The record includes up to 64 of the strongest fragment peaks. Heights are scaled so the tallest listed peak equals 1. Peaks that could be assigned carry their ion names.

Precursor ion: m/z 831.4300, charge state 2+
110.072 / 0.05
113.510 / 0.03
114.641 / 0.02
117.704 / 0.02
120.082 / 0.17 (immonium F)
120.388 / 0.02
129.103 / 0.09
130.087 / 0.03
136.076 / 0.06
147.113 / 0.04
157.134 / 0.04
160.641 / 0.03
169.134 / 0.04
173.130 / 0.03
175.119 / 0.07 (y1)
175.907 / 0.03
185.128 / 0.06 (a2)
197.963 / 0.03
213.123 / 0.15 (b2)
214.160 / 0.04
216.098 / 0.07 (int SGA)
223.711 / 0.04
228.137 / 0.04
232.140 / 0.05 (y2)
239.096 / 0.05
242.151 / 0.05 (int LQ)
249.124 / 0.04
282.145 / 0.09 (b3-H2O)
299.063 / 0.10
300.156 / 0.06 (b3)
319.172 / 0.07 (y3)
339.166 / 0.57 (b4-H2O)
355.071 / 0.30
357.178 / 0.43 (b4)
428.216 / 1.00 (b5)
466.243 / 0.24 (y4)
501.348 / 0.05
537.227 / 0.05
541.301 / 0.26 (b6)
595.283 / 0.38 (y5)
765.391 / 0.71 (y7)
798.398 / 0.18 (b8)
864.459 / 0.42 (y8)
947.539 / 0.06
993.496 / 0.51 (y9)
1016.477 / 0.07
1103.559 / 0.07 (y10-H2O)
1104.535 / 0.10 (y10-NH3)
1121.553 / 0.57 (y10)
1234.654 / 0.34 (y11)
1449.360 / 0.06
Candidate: [Acetyl]-GLSGALQEVGIEFSGR
Certainty: 99%
Alternatives: none found
Elemental formula: C72H116N20O25; Calculated monoisotopic mass: 1660.8420 Da; Error: +2.0 ppm; Explained intensity: 82%; Backbone bonds with an ion: 13 of 15; Residues the ladder does not order: G1-L2, G10-I11

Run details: Derived from Homo sapiens. Proteins were cut into peptides with trypsin. Fragmentation technique: HCD.